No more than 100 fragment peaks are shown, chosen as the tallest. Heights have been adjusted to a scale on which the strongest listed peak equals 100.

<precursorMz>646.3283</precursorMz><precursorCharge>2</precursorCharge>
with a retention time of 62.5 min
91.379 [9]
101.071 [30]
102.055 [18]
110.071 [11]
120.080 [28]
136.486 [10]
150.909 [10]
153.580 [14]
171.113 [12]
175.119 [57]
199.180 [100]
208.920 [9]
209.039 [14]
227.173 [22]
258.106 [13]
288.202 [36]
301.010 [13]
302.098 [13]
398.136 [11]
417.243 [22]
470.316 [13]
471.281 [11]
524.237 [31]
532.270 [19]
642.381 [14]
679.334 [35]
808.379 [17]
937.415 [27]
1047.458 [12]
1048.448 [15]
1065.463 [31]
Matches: {"LIQEEFDELR": "confident"}
Modifications: none | Formula: C57H90N14O20 | Calculated monoisotopic mass: 1290.6456 Da | Error: -2.7 ppm | Explained intensity: 76% | Bond coverage: 8 of 9 | Source protein: Phosphoribosyl-ATP pyrophosphohydrolase (NITMOv2_0416, A0A0K2G8C6) | Residues whose order the peaks leave open: none
Fragment annotation: [(101.071, "Q immonium"), (102.055, "E immonium"), (120.080, "F immonium"), (175.119, "y1"), (199.180, "a2"), (227.173, "b2"), (258.106, "int(QE)"), (288.202, "y2"), (417.243, "y3"), (524.237, "y8-H2O^2+"), (532.270, "y4"), (679.334, "y5"), (808.379, "y6"), (937.415, "y7"), (1047.458, "y8-H2O"), (1048.448, "y8-NH3"), (1065.463, "y8")]

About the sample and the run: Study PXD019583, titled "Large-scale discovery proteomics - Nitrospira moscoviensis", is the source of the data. Organism of origin: Nitrospira moscoviensis. The sample: run type: fraction series; strain: M-1; genome: NZ_CP011801.1; material: cells; medium: NOB mineral salts medium with nitrite; setting: membrane bioreactor, steady state; extract: soluble protein fraction, high pH reversed-phase fractionated; fraction: high pH fraction 2. Digestion was done with trypsin. The mass spectrometer was Q Exactive.